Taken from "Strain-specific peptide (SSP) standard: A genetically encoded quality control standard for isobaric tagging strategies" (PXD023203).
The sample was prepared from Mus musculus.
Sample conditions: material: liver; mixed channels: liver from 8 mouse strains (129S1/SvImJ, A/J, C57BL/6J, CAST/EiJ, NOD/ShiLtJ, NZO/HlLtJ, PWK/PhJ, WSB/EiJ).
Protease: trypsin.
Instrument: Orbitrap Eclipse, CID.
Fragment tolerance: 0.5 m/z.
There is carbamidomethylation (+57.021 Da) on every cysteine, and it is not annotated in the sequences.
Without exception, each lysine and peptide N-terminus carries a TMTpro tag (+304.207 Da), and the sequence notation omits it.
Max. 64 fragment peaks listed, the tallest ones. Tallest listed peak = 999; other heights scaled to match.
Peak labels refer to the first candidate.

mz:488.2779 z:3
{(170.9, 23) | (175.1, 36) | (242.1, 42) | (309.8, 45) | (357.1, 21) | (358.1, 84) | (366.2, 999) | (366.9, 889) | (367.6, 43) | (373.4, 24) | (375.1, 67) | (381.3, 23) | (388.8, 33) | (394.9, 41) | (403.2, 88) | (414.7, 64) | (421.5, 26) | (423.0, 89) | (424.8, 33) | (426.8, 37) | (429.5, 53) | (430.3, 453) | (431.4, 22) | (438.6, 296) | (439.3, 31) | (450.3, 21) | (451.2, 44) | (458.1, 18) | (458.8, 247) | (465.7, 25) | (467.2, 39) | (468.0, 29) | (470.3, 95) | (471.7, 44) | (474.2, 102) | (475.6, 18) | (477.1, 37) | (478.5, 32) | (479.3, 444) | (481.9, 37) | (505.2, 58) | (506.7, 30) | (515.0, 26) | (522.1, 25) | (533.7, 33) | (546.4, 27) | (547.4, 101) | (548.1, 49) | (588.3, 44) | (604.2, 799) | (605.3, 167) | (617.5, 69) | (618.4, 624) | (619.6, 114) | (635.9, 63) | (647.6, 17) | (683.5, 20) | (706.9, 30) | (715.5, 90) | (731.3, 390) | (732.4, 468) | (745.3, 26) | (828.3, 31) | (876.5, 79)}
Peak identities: 175.1: y1 +R; 375.1: y3 +SL; 547.4: y5 +GD; 604.2: y6 +G; 732.4: y7 +Q; 366.9: y7²⁺; 423.0: y8²⁺ +L; 505.2: b2 +AE; 618.4: b3 +L; 731.3: b4 +L; 430.3: b5²⁺ +Q; 458.8: b6²⁺ +G; 605.3: y6 M+1; 619.6: b3 M+1
Plausible peptides:
* AELLQGGDSLR, probability 0.99
PTMs: only the fixed ones
Molecular formula: C56[13C]7H108N16[15N]2O21
Calculated mass: 1461.8112 Da
Mass error: +0.5 ppm
Matched intensity: 55%
Bonds covered: 7 of 10
Protein: Vesicle transport protein SEC20 (Bnip1, Q6QD59)
Residues: 112-122
Taxon: Mus musculus
Order not shown by the fragments: A1-E2, G7-D8, S9-L10